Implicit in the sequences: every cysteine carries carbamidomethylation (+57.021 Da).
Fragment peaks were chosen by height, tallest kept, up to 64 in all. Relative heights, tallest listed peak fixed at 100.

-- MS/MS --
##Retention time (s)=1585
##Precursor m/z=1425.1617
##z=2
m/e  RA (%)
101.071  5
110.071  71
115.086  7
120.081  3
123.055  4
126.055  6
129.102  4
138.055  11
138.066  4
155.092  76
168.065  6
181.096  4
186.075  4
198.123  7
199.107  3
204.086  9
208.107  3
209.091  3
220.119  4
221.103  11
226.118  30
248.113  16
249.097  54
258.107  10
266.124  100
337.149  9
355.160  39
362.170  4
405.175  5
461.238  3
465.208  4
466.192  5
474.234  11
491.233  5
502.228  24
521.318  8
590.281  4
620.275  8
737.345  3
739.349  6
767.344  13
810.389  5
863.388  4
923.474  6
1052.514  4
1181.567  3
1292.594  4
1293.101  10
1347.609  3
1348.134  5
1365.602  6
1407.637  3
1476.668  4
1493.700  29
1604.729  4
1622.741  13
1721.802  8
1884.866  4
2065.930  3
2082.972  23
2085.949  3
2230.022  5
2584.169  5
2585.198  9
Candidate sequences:
1) HQPQEFPTYVEPTNEEICEAFRK [0.99]
Modifications: only the fixed ones
Formula: C126H185N33O41S
Error: -1.3 ppm
Bond coverage: 13 of 22
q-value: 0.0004
Taxon: Equus caballus
Order not shown by the fragments: H1-Q2, P3-Q4, P7-T8, P12-N14, C18-E19, A20-K23
What each peak is: 101.071 (imm. Q), 110.071 (imm. H), 120.081 (imm. F), 129.102 (y1-H2O), 181.096 (PT-H2O internal), 198.123 (QP-CO internal), 199.107 (PT internal), 226.118 (QP internal), 248.113 (b2-H2O), 249.097 (b2-NH3), 258.107 (QE internal), 266.124 (b2), 337.149 (PQE-H2O internal), 355.160 (PQE internal), 362.170 (PTY internal), 405.175 (QEF internal), 461.238 (PTYV internal), 491.233 (b4), 502.228 (PQEF internal), 521.318 (y4), 590.281 (PTYVE internal), 620.275 (b5), 739.349 (a6), 767.344 (b6), 810.389 (y6), 923.474 (y7), 1052.514 (y8), 1181.567 (y9), 1292.594 (y21 2+), 1293.101 (y21 2+ isotope), 1476.668 (y12-NH3), 1493.700 (y12), 1604.729 (y13-H2O), 1622.741 (y13), 1721.802 (y14), 1884.866 (y15), 2065.930 (y17-NH3), 2082.972 (y17), 2230.022 (y18), 2584.169 (y21)

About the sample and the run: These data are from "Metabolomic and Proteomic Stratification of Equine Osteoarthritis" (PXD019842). The sample comes from Equus caballus. The sample: material: synovial fluid; extract: ProteoMiner depleted. Digest: trypsin. Data acquired on Q Exactive.